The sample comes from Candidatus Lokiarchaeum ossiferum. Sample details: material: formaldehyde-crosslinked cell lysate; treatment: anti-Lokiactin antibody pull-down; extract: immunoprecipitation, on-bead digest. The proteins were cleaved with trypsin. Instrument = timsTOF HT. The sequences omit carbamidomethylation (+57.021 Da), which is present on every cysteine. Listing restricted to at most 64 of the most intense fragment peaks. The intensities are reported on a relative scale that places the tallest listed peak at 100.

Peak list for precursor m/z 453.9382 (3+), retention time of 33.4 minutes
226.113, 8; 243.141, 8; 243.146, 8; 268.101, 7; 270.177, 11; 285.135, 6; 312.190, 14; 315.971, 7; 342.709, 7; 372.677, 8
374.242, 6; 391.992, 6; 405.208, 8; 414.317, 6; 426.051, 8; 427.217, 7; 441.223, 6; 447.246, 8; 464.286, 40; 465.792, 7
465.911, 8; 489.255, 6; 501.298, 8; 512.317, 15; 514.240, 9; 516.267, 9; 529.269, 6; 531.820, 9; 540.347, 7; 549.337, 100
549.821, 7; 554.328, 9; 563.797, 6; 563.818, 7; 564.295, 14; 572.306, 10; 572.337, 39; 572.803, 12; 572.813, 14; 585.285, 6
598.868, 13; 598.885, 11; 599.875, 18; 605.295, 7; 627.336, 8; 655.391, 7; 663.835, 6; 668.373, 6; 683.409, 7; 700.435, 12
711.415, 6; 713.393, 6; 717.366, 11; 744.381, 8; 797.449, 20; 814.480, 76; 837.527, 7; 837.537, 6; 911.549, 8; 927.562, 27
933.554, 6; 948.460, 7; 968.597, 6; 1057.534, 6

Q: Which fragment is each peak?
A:
* 374.242 = y(3)
* 572.337 = y(5)
* 700.435 = y(6)
* 814.480 = y(7)
* 927.562 = y(8)
* 464.286 = y(8)²⁺
* 549.337 = y(10)²⁺
* 598.868 = y(11)²⁺
* 243.146 = y(2)-H2O
* 554.328 = y(5)-H2O
* 683.409 = y(6)-NH3
* 797.449 = y(7)-NH3
* 512.317 = y(9)-NH3²⁺
* 312.190 = PTL internal

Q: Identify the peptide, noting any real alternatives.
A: YVGLINKPTLNK - firm

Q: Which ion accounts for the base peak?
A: m/z 549.337 is due to y(10)²⁺, that is, the last 10 residues (GLINKPTLNK), charge 2+.